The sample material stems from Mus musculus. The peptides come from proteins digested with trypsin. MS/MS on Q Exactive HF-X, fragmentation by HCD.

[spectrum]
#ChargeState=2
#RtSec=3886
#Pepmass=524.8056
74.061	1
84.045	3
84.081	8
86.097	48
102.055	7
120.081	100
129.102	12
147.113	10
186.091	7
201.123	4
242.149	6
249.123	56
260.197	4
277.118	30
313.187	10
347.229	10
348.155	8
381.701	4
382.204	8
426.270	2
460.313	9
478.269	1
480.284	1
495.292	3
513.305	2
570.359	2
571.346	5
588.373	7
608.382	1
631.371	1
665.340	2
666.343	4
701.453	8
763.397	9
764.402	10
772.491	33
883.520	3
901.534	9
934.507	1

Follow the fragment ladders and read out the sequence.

Precursor at m/z 524.8056 and 2+, hence neutral mass 1047.597 Da.

Reading from the C-terminal end, the y series starts at water plus a proton (19.018):
y1 147.113: +128.095 = K
y2 260.197: +113.084 = L/I
y3 347.229: +87.032 = S
y4 460.313: +113.084 = L/I
y5 588.373: +128.060 = Q
y6 701.453: +113.080 = L/I
y7 772.491: +71.038 = A
y8 901.534: +129.043 = E
Last y -> MH+ (whole peptide): 147.07 = F

b fragments, read from the N-terminus, starting with one proton (1.007):
b2 277.118: +276.111 = possibly E + F (order not shown)
b3 348.155: +71.037 = A

Peptide match FEALQLSLK; calc. mass 1047.596 Da. The ladders do not distinguish L from I.

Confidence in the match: high
Marked peaks:
120.081,Imm-F
249.123,a2
86.097,Imm-L/I
772.491,y7
277.118,b2
129.102,y1-H2O
347.229,y3
147.113,y1
313.187,int. ALQ
460.313,y4
901.534,y8
348.155,b3
701.453,y6
84.081,Imm-K-NH3
588.373,y5
102.055,Imm-E
242.149,int. LQ
571.346,y5-NH3
201.123,int. LS
260.197,y2
84.045,Imm-E-H2O
883.520,y8-H2O
426.270,int. ALQL
570.359,y5-H2O